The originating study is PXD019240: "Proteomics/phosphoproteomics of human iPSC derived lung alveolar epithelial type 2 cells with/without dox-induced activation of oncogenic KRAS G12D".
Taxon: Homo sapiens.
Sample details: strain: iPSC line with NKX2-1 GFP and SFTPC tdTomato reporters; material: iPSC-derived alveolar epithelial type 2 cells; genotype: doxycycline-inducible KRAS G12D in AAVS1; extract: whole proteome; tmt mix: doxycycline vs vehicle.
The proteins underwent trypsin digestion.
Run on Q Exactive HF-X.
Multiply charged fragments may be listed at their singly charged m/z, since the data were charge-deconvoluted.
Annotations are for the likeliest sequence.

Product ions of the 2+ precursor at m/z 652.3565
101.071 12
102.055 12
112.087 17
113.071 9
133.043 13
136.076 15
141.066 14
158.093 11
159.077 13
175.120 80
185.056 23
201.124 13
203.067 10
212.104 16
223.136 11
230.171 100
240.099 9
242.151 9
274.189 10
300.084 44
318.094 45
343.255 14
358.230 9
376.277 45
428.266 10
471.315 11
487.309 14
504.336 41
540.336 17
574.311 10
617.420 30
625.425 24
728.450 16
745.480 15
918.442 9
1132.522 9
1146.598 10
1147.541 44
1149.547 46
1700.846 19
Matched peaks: y1 +K[TMT6plex] 376.277; y2 +Q 504.336; y3 +L 617.420; y4 +Q 745.480; b2 +DS 203.067; b3 +D 318.094; y2-NH3 487.309; y4-NH3 728.450; b2-H2O 185.056; b3-H2O 300.084; immonium Q 101.071; tag ion 230.171
Likeliest peptide: DSDIQQLQK[TMT6plex] [99%]
PTMs: a TMT 6/10/11-plex tag on K9 | Molecular formula: C52[13C]4H95N14[15N]O20 | Calculated mass: 1302.6982 Da | Bond coverage: 6 of 8 | Order taken from the database: D1-S2, I4-Q5